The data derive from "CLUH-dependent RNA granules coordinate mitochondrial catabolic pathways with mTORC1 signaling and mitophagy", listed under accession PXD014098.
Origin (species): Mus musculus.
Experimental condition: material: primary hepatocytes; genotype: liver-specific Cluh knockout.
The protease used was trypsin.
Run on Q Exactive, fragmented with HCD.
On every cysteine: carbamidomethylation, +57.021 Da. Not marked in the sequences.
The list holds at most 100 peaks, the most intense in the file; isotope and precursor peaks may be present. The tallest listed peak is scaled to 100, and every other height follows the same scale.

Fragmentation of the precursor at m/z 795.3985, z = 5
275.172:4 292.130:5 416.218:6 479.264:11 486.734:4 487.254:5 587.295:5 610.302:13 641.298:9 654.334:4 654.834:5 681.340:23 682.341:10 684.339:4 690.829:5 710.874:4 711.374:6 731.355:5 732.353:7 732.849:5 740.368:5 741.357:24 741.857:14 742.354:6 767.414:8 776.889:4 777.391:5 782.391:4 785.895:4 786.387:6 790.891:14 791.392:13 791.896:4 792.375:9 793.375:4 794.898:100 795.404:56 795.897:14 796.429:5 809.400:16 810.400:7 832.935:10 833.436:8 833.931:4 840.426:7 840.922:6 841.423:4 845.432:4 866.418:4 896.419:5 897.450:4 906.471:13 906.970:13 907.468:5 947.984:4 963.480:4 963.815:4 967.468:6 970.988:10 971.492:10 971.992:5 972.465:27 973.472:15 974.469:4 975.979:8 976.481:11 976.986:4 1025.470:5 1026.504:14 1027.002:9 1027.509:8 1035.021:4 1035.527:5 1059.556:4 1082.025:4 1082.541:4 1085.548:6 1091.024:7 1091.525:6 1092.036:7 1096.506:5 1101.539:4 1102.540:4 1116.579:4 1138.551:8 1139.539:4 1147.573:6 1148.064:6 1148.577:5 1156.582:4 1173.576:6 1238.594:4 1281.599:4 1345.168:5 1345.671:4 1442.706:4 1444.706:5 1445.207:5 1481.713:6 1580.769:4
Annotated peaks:
y2+ +QK 275.172
y4+ +GF 479.264
y5+ +M 610.302
y6+ +A 681.340
y7+ +Q 809.400
y8+ +Y 972.465
y8++ 486.734
y9+ +L 1085.548
y10+ +A 1156.582
y13+ +SAQ 1442.706
y18++ 975.979
y19++ +T 1026.504
y20++ +E 1091.024
y21++ +L 1147.573
b9+ 1059.556
b10+ +G 1116.579
b13+ +YSD 1481.713
b13++ 741.357
b14+ +V 1580.769
b14++ 790.891
b15++ +V 840.426
b25++ 1345.168
b27++ +QA 1444.706
b27+++ 963.480
y7-NH3+ 792.375
y18-NH3++ 967.468
y20-H2O++ 1082.025
y21-H2O++ 1138.551
b13-H2O++ 732.353
parent^5 795.404
internal-YQ 292.130
y6+ M+1 682.341
b13-H2O++ M+1 732.849
b13++ M+1 741.857
b13++ M+2 742.354
b14++ M+1 791.392
b14++ M+2 791.896
y7-NH3+ M+1 793.375
y7+ M+1 810.400
b15++ M+1 840.922
b15++ M+2 841.423
b27+++ M+1 963.815
y8+ M+1 973.472
y8+ M+2 974.469
y18++ M+1 976.481
y18++ M+2 976.986
y19++ M+1 1027.002
y19++ M+2 1027.509
y20++ M+1 1091.525
y20++ M+2 1092.036
b25++ M+1 1345.671
b27++ M+1 1445.207
Candidate: TVLQFARDQGYSDVVLETGSVQHSAQALYQAMGFQK 99%
Modifications: none
Calculated monoisotopic mass: 3971.9476 Da
Error: +2.1 ppm
Cleavages seen: 18 of 35
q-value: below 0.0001
From protein: N-acetyltransferase family 8 member 2 (Nat8f2, Q8CHQ9)
Position in protein: 159-194
Protein's organism: Mus musculus